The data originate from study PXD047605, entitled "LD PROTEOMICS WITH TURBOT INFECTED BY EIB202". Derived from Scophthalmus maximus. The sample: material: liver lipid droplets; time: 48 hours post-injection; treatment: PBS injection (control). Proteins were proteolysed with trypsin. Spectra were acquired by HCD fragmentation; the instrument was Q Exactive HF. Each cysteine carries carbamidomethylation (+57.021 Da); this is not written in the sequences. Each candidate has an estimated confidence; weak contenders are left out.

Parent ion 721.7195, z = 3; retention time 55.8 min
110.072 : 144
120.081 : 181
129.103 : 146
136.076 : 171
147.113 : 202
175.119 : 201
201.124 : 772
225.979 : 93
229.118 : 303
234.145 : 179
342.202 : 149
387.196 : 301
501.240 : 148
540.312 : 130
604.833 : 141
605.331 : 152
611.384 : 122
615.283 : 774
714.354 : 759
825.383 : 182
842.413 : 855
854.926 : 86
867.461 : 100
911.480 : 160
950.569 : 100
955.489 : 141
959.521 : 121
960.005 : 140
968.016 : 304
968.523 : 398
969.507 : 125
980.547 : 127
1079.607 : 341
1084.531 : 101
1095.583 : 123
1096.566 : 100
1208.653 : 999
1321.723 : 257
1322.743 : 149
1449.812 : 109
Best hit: DILLRPELEEIQVNNPDR
How sure: secure, 99%
Theoretical neutral mass: 2162.1331 Da
Mass error: +1.6 ppm
Explained intensity: 80%
Bond coverage: 13 of 17
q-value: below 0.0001
Precursor neutral mass: 2162.137 Da
Residues whose order the peaks leave open: D1-I2, P6-L8, P16-D17
Peak annotations: y1 (175.119), y3 (387.196), y4 (501.240), y5 (615.283), y6 (714.354), y7 (842.413), y8 (955.489), y9 (1084.531), y14^2+ (854.926), y15^2+ (911.480), y16^2+ (968.016), b2 (229.118), b3 (342.202), b5 (611.384), b8 (950.569), b9 (1079.607), b9^2+ (540.312), b10 (1208.653), b10^2+ (604.833), b11 (1321.723), b12 (1449.812), y7-NH3 (825.383), y16-NH3^2+ (959.521), a2 (201.124), b10^2+ M+1 (605.331), y16^2+ M+1 (968.523)